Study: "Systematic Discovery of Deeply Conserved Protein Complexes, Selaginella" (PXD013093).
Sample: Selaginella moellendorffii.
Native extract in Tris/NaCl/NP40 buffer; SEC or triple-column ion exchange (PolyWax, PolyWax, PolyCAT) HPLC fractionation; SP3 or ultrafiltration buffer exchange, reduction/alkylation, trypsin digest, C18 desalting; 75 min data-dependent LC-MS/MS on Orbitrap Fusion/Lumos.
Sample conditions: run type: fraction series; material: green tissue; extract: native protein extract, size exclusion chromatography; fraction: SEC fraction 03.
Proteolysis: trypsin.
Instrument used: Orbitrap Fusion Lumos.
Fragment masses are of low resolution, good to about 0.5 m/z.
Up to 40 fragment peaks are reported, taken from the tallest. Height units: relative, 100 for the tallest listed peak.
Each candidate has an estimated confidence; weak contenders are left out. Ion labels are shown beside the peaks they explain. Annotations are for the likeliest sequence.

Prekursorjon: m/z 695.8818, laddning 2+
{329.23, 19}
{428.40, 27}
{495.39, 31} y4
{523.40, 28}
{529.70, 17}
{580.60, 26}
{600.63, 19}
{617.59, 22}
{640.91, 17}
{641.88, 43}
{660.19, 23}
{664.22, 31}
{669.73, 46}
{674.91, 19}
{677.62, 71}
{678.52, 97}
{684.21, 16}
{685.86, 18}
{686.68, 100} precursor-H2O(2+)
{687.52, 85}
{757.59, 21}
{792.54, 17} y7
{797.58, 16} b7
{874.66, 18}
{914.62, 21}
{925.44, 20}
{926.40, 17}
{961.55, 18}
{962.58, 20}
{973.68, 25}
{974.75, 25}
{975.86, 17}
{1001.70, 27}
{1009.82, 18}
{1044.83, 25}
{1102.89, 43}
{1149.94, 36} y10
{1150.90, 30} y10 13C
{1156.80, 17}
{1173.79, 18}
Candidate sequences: {"LQLEDVVVGQYK": "probable"}
Modified residues: none; Chemical formula: C63H103N15O20; Monoisotopic mass: 1389.7504 Da; Explained intensity: 19%; Bond coverage: 4 of 11; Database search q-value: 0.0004; Measured neutral mass: 1389.749 Da